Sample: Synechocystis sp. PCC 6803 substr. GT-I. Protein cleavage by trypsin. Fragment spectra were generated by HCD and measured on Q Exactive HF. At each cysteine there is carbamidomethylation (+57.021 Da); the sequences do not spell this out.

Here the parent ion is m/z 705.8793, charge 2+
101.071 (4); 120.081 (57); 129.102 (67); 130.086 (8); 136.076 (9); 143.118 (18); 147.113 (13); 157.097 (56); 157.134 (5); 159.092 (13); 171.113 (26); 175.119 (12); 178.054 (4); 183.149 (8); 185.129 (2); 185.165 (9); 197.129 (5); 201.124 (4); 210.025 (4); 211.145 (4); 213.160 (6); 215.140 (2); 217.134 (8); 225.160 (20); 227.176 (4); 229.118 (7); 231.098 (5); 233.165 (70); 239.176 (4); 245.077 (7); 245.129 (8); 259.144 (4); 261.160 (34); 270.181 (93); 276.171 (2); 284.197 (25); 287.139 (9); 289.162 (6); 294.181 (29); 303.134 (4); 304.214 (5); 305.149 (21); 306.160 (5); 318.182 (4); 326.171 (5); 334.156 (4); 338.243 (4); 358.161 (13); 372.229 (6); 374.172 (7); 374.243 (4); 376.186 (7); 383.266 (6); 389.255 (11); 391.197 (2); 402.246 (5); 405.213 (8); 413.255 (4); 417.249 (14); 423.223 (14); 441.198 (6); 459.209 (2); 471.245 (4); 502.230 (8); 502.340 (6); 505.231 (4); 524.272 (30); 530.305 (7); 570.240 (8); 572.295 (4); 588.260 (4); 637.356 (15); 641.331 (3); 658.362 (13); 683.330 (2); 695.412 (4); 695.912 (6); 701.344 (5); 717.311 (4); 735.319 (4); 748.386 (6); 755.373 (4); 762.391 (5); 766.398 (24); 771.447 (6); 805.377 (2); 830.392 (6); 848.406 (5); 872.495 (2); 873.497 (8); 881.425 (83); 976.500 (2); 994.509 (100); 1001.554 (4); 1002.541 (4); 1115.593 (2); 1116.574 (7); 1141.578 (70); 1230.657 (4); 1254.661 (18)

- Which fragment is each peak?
  994.51 y8, 270.18 b3, 881.43 y7, 1141.58 y9, 233.17 internal-LF-28, 129.10 a2, 120.08 F immonium, 157.10 b2, 261.16 internal-LF, 524.27 y4, 294.18 y2, 766.40 y6, 1254.66 y10, 637.36 y5, 423.22 y3, 417.25 b4, 147.11 y1, 358.16 internal-LDE, 389.26 a4, 185.17 internal-VL-28, 405.21 y3-18, 130.09 y1-17, 376.19 internal-FLD, 245.08 internal-DE, 229.12 internal-LD, 213.16 internal-VL, 748.39 y6-18, 231.10 internal-TE, 197.13 internal-LT-18, 471.25 internal-LDEL, 201.12 internal-LD-28, 505.23 internal-FLDE, 374.24 internal-LFL, 215.14 internal-LT, 459.21 internal-DELT, 976.50 y8-18, 276.17 y2-18

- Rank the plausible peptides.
  1. GVLFLDELTEFK: high

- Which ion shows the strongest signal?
  m/z: 994.509 | Ion: y8 | Description: the last 8 residues (LDELTEFK), charge 1+